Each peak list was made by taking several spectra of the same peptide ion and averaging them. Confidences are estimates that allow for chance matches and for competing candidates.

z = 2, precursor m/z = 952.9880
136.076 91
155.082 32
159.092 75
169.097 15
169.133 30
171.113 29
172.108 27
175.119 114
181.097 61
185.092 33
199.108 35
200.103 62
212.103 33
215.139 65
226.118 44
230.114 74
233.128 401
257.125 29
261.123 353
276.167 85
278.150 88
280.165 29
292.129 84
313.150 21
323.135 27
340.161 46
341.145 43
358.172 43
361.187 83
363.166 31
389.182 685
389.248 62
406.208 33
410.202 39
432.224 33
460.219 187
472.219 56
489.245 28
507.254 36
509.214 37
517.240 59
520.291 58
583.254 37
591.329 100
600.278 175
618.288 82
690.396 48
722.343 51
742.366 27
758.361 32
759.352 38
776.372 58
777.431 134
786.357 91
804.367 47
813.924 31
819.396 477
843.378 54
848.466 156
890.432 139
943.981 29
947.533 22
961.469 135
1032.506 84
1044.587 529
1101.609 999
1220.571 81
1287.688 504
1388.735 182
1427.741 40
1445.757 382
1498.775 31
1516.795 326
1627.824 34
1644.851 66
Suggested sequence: PYQAGTWGPVASVAMITR (prob. 99%)
Mods: none
Calculated mass: 1903.9615 Da
Protein match: Glucose-6-phosphate 1-dehydrogenase (zwf, P0AC53)
Protein positions: 465-482
Peaks accounted for: y11 = 1101.61 | b3 = 389.18 | y10 = 1044.59 | y12 = 1287.69 | a2 = 233.13 | y14 = 1445.76 | b2 = 261.12 | y15 = 1516.80 | b4 = 460.22 | y13 = 1388.74 | b6-H2O = 600.28 | y8 = 848.47 | y7 = 777.43 | y1 = 175.12 | y5 = 591.33 | immonium Y = 136.08 | b7-H2O = 786.36 | y2 = 276.17 | int YQ = 292.13 | a3 = 361.19 | b6 = 618.29 | immonium W = 159.09 | int AGT = 230.11 | y16 = 1644.85 | int IT = 215.14 | y3 = 389.25 | int QA = 200.10 | b5 = 517.24 | a7 = 776.37 | y4 = 520.29 | b8-H2O = 843.38 | y6 = 690.40 | b7 = 804.37 | int QAGT = 358.17 | y14-H2O = 1427.74 | y16-NH3 = 1627.82 | int AGT-H2O = 212.10 | a4 = 432.22 | int GP = 155.08 | int YQA = 363.17 | y15-H2O = 1498.78 | y16-H2O^2 = 813.92 | parent-H2O^2 = 943.98 | int VA = 171.11 | int QAG = 257.13 | a5 = 489.25 | int QA-CO = 172.11 | y9 = 947.53

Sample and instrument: The sample comes from Escherichia coli. The fragments were produced by HCD.